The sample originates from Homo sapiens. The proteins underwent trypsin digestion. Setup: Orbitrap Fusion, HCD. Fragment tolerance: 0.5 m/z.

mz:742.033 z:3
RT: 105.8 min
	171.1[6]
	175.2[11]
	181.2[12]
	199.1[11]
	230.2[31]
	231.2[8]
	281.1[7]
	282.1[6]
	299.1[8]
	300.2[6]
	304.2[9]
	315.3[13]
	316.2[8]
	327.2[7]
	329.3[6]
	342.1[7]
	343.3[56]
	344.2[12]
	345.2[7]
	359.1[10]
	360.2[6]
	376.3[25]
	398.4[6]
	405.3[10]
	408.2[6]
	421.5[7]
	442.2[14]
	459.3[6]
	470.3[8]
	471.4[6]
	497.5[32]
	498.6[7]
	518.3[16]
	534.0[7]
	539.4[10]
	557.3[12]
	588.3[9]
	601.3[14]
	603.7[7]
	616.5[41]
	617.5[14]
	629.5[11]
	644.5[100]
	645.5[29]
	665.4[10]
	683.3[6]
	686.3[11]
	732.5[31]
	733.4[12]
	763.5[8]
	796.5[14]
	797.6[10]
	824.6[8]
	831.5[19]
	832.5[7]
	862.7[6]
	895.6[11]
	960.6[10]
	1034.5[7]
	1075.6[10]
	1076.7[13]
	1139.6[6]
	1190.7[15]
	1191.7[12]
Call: [+229.1629]-LPGFPTQDDEVMM[+15.9949]LTER (leaning, 70%); else [+229.1629]-LPGFPTQDDEVM[+15.9949]MLTER (doubtful, 30%)
Too few site-determining ions to place the modification firmly.
Measured neutral mass: 2223.077 Da
Peak labels (top candidate):
m/z 175.2: y1+
m/z 304.2: y2+
m/z 405.3: y3+
m/z 518.3: y4+
m/z 665.4: y5+
m/z 796.5: y6+
m/z 895.6: y7+
m/z 1139.6: y9+
m/z 343.3: b1+
m/z 497.5: b3+
m/z 644.5: b4+
m/z 824.6: b6-H2O+
m/z 315.3: a1+
m/z 616.5: a4+
m/z 498.6: b3+ isotope
m/z 645.5: b4+ isotope